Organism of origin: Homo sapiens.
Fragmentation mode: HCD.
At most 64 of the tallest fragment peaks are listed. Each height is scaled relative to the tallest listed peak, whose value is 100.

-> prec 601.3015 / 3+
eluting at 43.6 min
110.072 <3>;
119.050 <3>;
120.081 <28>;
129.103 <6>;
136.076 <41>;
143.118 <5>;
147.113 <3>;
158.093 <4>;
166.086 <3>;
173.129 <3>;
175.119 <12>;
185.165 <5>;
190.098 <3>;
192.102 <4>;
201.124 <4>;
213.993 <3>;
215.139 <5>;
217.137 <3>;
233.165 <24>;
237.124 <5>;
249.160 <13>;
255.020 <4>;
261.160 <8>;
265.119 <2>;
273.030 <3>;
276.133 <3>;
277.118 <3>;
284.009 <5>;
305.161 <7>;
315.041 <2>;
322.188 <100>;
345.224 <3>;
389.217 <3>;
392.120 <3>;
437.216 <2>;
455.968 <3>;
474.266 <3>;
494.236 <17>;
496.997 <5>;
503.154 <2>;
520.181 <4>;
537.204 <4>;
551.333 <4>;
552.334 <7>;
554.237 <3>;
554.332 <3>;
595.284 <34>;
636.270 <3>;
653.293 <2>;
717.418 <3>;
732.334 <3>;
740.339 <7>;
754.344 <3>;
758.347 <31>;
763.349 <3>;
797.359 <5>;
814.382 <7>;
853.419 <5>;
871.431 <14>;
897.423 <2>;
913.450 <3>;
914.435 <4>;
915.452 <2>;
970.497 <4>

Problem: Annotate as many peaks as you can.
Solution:
- y1+, 175.119
- y2+, 322.188
- y3+, 437.216
- y4+, 494.236
- y5+, 595.284
- y6+, 758.347
- y7+, 871.431
- y8+, 970.497
- b2+, 261.160
- b3+, 389.217
- y1-NH3+, 158.093
- y2-NH3+, 305.161
- y6-H2O+, 740.339
- y7-H2O+, 853.419
- b8-H2O+, 814.382
- b9-H2O+, 913.450
- b9-NH3+, 914.435
- a2+, 233.165
- internal TV-CO, 173.129
- internal TV, 201.124
- internal YT-CO, 237.124
- internal YT, 265.119
- internal FQ, 276.133
- F immonium, 120.081
- Y immonium, 136.076

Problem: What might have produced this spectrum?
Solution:
1. LFQGNNGTVLYTGDFR, very high

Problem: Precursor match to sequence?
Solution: The calculated value is m/z 601.3004, and the resulting error is +1.8 ppm.

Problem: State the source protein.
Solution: Protein artemis (DCLRE1C, Q96SD1), residues 123 to 138.

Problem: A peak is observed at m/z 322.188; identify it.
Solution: The m/z 322.188 peak is y2+, meaning the last 2 residues (FR), charge 1+.